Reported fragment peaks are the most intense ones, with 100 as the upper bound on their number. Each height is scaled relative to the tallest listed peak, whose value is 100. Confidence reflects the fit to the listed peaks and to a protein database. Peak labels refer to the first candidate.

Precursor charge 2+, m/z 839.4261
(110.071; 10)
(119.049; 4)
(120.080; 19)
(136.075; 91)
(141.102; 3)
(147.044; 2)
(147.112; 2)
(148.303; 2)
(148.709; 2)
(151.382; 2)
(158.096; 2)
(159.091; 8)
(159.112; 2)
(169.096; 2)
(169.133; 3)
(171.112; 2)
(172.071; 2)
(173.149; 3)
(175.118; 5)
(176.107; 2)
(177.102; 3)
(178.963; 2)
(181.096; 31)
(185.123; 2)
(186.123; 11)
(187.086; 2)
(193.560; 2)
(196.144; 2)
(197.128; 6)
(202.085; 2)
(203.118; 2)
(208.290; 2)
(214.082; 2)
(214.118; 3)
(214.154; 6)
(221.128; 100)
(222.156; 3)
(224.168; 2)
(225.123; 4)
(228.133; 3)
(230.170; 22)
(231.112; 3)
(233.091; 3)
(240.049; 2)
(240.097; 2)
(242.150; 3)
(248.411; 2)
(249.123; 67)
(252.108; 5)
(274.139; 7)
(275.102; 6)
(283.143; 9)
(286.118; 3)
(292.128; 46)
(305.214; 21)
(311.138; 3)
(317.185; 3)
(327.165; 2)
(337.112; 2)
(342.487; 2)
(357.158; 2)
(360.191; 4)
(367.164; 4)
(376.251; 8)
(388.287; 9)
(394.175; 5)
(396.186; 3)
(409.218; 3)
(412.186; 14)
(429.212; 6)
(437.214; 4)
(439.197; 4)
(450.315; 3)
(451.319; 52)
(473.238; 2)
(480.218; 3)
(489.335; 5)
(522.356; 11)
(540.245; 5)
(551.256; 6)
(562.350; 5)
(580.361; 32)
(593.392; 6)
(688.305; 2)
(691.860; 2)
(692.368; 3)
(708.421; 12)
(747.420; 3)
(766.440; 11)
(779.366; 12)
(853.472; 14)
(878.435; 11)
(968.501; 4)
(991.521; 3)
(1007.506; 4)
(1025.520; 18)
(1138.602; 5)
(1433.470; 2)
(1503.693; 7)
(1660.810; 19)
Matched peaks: 120.080 (imm. F), 136.075 (imm. Y), 159.091 (imm. W), 171.112 (internal IG), 214.154 (internal QI-28), 221.128 (a2), 231.112 (b2-18), 242.150 (internal QI), 249.123 (b2), 283.143 (internal FY-28), 292.128 (internal YQ), 305.214 (intact tag), 311.138 (internal FY), 394.175 (b3-18), 412.186 (b3), 439.197 (internal FYQ), 451.319 (y1), 540.245 (b4), 562.350 (y2-18), 580.361 (y2), 766.440 (y3), 853.472 (y4), 968.501 (y5), 1007.506 (y6-18), 1025.520 (y6), 1138.602 (y7)
Peptide: TFYQIGDSWEK(+304.21)
Est. probability: 0.99
Elemental formula: C72[13C]7H113N15[15N]2O23
Precursor mass error: +0.3 ppm
Cleavages seen: 9 of 10
Protein match: Fibronectin (Fn1, P11276)
Protein positions: 568-578
Taxon: Mus musculus
Order taken from the database: T1-F2

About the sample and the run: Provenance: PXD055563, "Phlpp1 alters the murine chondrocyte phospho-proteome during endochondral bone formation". The sample was prepared from Mus musculus. Experimental condition: material: chondrocytes; extract: total protein (unenriched); fraction: 11. Proteins were cut into peptides with trypsin. The instrument in this experiment was Orbitrap Fusion Lumos.